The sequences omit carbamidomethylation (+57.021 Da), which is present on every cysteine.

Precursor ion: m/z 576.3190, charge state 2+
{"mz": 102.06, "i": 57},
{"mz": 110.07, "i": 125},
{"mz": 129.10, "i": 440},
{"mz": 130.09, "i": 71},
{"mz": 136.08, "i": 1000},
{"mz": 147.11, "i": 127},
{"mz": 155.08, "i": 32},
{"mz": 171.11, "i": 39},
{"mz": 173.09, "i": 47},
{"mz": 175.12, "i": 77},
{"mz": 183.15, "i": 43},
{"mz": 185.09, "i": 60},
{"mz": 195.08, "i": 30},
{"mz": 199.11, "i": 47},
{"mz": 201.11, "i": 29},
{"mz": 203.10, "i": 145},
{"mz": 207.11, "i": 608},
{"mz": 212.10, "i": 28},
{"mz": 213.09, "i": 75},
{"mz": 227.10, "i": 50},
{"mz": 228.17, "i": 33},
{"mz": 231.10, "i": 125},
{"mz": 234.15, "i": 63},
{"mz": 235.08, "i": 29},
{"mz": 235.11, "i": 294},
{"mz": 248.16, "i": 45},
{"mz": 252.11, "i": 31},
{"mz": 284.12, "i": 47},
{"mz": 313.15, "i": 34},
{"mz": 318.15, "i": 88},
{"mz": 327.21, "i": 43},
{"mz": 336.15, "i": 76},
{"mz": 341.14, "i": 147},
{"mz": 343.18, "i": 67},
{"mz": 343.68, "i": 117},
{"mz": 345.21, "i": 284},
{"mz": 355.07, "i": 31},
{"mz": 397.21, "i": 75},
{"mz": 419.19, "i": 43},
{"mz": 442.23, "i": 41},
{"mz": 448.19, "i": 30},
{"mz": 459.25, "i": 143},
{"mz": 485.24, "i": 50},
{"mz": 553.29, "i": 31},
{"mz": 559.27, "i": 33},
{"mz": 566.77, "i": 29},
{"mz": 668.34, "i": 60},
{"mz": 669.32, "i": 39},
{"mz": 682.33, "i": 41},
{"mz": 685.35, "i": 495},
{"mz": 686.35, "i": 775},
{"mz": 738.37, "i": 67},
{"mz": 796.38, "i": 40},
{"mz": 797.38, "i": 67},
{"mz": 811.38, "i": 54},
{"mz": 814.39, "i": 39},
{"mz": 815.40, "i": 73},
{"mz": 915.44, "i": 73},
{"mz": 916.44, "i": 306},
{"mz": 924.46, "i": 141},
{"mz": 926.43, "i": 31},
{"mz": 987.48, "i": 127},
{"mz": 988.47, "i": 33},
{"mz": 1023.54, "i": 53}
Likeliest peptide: KVIEEGVYSK
Confidence: 0.99
Calculated monoisotopic mass: 1150.6234 Da | Protein match: ubiquitinyl hydrolase 1 (DPMN_117840, A0A9D4GIZ0) | Order taken from the database: G6-V7
Peak identities:
102.06 → immonium E
129.10 → y(1)-H2O
130.09 → y(1)-NH3
136.08 → immonium Y
147.11 → y(1)
228.17 → b(2)
234.15 → y(2)
397.21 → y(3)
553.29 → y(5)
682.33 → y(6)
811.38 → y(7)
924.46 → y(8)
1023.54 → y(9)
Looks chimeric with: YATEPENPTK, 2+, precursor 575.27. Ions: b(2) 235.11, y(2) 248.16, b(3) 336.15, y(3) 345.21, y(4) 459.25, y(6) 685.35, y(7) 814.39, y(8) 915.44

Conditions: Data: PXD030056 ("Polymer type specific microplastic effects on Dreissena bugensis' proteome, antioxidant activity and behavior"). Organism of origin: Dreissena rostriformis bugensis. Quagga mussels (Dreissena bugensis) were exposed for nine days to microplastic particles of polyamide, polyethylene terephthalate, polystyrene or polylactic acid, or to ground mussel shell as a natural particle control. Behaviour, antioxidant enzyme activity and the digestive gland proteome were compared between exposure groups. Digestive gland lysed in urea/thiourea/CHAPS buffer, sonicated, reduced, alkylated and trypsin-digested in solution; nano-LC on PepMap C18 (50 cm) with 170 min gradient; Q Exactive HF-X data-dependent acquisition, top 15. Recorded for this sample: material: digestive gland. Digestion protease: trypsin. Source instrument: Q Exactive HF-X.